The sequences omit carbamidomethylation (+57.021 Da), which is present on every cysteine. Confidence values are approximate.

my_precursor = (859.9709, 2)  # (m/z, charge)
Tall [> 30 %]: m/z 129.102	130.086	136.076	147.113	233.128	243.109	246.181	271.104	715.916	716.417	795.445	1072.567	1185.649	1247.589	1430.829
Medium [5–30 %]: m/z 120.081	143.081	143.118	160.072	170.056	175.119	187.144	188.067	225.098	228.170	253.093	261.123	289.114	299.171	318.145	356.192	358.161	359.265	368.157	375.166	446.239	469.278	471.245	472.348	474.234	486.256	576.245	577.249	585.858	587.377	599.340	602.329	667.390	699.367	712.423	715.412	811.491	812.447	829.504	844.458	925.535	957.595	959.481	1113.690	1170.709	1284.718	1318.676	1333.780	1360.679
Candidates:
  (+43.01)-GSTPYGGVKLEDLIVK [0.99]
PTMs: carbamylation on the N-terminus
Elemental formula: C77H127N19O25
Calculated mass: 1717.9251 Da
From protein: Acetyl-CoA acetyltransferase, mitochondrial (ACAT1, P24752)
Species: Homo sapiens
Observed mass: 1717.927 Da
Stretches of unproven order: G1-S2, G7-V8
Marked peaks: y1-H2O at 129.102, y1-NH3 at 130.086, imm Y at 136.076, y1 at 147.113, a2 at 160.072, b2-H2O at 170.056, b2 at 188.067, y2-H2O at 228.170, int(PY-CO) at 233.128, y2 at 246.181, int(PY) at 261.123, b3-H2O at 271.104, b3 at 289.114, int(PYG) at 318.145, int(LED) at 358.161, y3 at 359.265, b4-H2O at 368.157, int(PYGG) at 375.166, int(LEDL) at 471.245, y4 at 472.348, int(PYGGV) at 474.234, int(KLED) at 486.256, y11^2 at 585.858, y5 at 587.377, int(PYGGVK) at 602.329, y12^2 at 667.390, y13^2 at 715.916, y6 at 716.417, y7-H2O at 811.491, y7 at 829.504, y8 at 957.595, y10 at 1113.690, y11 at 1170.709, b12 at 1247.589, y12 at 1333.780, b13 at 1360.679, y13 at 1430.829

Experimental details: Species: Homo sapiens. Experimental condition: clinical group: histologically normal; time: fetal; material: liver; extract: basic reversed-phase peptide fractionation; method: basic reversed-phase fractionation, LTQ Orbitrap Elite; fraction: 17. Cleavage enzyme: trypsin. Fragment ions were generated by HCD.